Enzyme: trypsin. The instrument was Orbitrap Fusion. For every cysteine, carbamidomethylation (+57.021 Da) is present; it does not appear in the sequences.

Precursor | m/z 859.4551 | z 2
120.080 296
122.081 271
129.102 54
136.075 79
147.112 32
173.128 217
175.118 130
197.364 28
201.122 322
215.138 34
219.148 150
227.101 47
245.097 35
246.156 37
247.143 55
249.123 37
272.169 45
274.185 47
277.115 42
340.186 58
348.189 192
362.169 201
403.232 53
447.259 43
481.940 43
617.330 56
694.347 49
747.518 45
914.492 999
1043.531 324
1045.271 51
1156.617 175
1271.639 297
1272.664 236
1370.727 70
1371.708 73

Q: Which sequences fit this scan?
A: TVFVDLEPTVVDEVR
Estimated probability: 99%
Alternative assignments: none in contention

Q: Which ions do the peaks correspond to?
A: 175.118 y1 | 274.185 y2 | 403.232 y3 | 617.330 y5 | 914.492 y8 | 1043.531 y9 | 1156.617 y10 | 1271.639 y11 | 1370.727 y12 | 201.122 b2 | 348.189 b3 | 447.259 b4 | 173.128 a2 | 219.148 internal-VF-CO | 227.101 internal-EP | 247.143 internal-VF | 340.186 internal-LEP | 362.169 internal-FVD | 120.080 imm F

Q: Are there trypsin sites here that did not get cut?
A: None were missed.

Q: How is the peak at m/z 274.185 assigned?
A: The peak at m/z 274.185 is assigned to y2, which represents the last 2 residues (VR), charge 1+.